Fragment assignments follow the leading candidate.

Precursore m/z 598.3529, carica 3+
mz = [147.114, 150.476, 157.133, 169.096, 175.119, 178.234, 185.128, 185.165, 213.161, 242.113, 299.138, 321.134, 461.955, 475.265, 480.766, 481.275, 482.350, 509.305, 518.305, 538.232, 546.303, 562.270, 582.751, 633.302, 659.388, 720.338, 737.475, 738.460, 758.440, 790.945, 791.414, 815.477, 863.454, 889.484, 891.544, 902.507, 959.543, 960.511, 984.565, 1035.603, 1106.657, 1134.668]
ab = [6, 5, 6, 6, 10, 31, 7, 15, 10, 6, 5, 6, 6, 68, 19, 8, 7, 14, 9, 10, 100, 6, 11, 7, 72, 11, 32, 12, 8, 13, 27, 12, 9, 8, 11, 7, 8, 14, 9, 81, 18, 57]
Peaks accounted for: {"175.119": "y1", "475.265": "y5", "546.303": "y6", "659.388": "y7", "815.477": "y9", "902.507": "y10", "959.543": "y11", "790.945": "y17++", "213.161": "b2", "482.350": "b4", "737.475": "b7", "891.544": "b9", "1035.603": "b11", "518.305": "b11++", "1134.668": "b12", "481.275": "b10-NH3++", "509.305": "b11-H2O++", "185.165": "a2", "157.133": "int. IA-CO", "169.096": "int. AP", "185.128": "int. IA", "242.113": "int. PGS", "299.138": "int. PGSG"}
Match: VILRPSAPGSGVIAGGSVR (prob. 99%)
PTMs: none; Monoisotopic mass: 1792.0319 Da; Precursor mass error: +2.8 ppm; Backbone bonds with an ion: 11 of 18; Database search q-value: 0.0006

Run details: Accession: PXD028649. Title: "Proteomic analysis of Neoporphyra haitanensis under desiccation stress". This sample is of Pyropia haitanensis origin. For digestion, trypsin was used. The instrument in this experiment was Orbitrap Fusion Lumos; ions were fragmented by HCD.